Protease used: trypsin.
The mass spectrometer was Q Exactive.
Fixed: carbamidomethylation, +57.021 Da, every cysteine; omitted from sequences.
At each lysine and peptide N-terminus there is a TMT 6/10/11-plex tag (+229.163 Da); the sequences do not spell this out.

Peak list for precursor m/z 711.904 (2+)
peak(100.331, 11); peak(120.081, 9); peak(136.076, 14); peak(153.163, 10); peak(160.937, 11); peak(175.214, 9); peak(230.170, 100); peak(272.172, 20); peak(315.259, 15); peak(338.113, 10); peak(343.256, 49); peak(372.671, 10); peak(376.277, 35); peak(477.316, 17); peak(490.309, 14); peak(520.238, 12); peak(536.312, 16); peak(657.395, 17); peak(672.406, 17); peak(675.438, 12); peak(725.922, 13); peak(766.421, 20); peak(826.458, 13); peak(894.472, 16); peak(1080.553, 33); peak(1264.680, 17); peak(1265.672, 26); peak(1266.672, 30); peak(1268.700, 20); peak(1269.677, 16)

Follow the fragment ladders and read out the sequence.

The neutral mass of the precursor (m/z 711.904, 2+) is 1421.793 Da.

From the C-terminus, the y series, with water plus one proton (19.018) as its origin:
y1 376.277: +357.259 = K(+229.16)
y2 536.312: +160.035 = C(+57.02)
y4 766.421: +230.109 = a mass that would fit E + T, or M + V
y5 894.472: +128.051 = Q
y6 1080.553: +186.081 = W
MH+ - last y ion: 342.25 = L/I with the terminal +229.16

In the b series, reading runs from the N-terminus and begins at a proton (1.007):
b1 343.256: +342.249 = L/I with the terminal +229.16
b3 657.395: +314.139 = a mass that would fit Q + W

These singly charged ions give only part of the sequence: LWQ<230.109>CK. Each L may be isoleucine.

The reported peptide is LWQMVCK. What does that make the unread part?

230.109 = MV (calculated 230.109)
Total: 1421.793 Da calculated, 1421.793 Da from the precursor.

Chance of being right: 0.98
Fragment ions: tag ion 230.170; a(1) 315.259; b(1) 343.256; y(1) 376.277; y(2) 536.312; b(3) 657.395; y(4) 766.421; y(5) 894.472; y(6) 1080.553